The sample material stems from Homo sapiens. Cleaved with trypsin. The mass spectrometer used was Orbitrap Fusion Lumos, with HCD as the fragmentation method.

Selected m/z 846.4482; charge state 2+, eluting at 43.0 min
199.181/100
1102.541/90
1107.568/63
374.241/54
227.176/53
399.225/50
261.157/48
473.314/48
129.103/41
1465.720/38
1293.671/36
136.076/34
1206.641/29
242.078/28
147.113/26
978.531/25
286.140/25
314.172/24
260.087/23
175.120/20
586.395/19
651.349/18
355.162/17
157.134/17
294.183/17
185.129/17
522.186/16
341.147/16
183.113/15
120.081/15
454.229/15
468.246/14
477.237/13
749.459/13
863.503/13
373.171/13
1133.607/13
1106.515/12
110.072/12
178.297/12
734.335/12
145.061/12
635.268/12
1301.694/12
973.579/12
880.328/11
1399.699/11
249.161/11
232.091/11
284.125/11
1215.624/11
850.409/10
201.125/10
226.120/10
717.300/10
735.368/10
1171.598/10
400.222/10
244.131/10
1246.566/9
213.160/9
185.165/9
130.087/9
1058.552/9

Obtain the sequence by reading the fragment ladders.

Precursor neutral mass is 1690.882 Da (m/z 846.4482, charge state 2+).

y series read C-terminus first; origin at water plus a proton (19.018):
y1 147.113: +128.095 = K
y2 261.157: +114.044 = N
y3 374.241: +113.084 = L/I
y4 473.314: +99.073 = V
y5 586.395: +113.081 = L/I
y6 749.459: +163.064 = Y
y7 863.503: +114.044 = N
y8 978.531: +115.028 = D
y9 1107.568: +129.037 = E
y10 1206.641: +99.073 = V
y11 1293.671: +87.030 = S
y12 1465.720: +172.049 = D(+57.02)
Subtract the last y ion from the whole peptide (MH+): 226.17 = perhaps L/I + L/I

Starting from a proton (1.007), the b series reads from the N-terminus:
b2 227.176: +226.169 = perhaps L/I + L/I
b3 399.225: +172.049 = D(+57.02)

So far the sequence reads <gap 226.169>D[Carbamidomethyl]SVEDNYLVLNK, with masses in place of the unread parts. L stands for leucine or isoleucine, which have the same mass.

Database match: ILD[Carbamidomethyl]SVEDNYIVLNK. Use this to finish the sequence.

226.169: IL, 226.168 by calculation
Peptide mass: 1690.878 Da (calculated).

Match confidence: good
Ion assignments:
129.10	y_1-H2O
130.09	y_1-NH3
136.08	Imm-Y
147.11	y_1
185.17	internal-IV-CO
199.18	a_2
213.16	internal-IV
227.18	b_2
242.08	internal-D[Carbamidomethyl]S-H2O
244.13	y_2-NH3
260.09	internal-D[Carbamidomethyl]S
261.16	y_2
286.14	internal-LD[Carbamidomethyl]
355.16	internal-LD[Carbamidomethyl]S-H2O
373.17	internal-LD[Carbamidomethyl]S
374.24	y_3
399.23	b_3
468.25	b_4-H2O
473.31	y_4
522.19	internal-EDNY
586.40	y_5
749.46	y_6
863.50	y_7
978.53	y_8
1107.57	y_9
1206.64	y_10
1293.67	y_11
1465.72	y_12